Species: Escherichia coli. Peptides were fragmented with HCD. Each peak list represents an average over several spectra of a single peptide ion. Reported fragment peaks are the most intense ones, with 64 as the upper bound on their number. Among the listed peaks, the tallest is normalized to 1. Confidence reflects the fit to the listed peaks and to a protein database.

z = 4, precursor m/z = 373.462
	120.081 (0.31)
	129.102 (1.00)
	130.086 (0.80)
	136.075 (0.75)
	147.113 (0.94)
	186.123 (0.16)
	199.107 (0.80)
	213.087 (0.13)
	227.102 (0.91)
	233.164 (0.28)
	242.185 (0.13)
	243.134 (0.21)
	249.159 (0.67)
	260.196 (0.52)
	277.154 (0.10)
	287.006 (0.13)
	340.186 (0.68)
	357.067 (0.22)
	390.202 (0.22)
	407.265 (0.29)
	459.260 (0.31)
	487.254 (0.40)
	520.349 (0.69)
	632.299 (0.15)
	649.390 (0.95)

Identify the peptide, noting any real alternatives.
  LYGKPDAPELFLK, 0.99

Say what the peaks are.
147.113 y1
260.196 y2
407.265 y3
520.349 y4
649.390 y5
277.154 b2
129.102 y1-H2O
130.086 y1-NH3
242.185 y2-H2O
249.159 a2
186.123 internal-GK
199.107 internal-PE-CO
213.087 internal-PD
227.102 internal-PE
243.134 internal-EL
340.186 internal-PEL
390.202 internal-ELF
487.254 internal-PELF
120.081 imm. F
136.075 imm. Y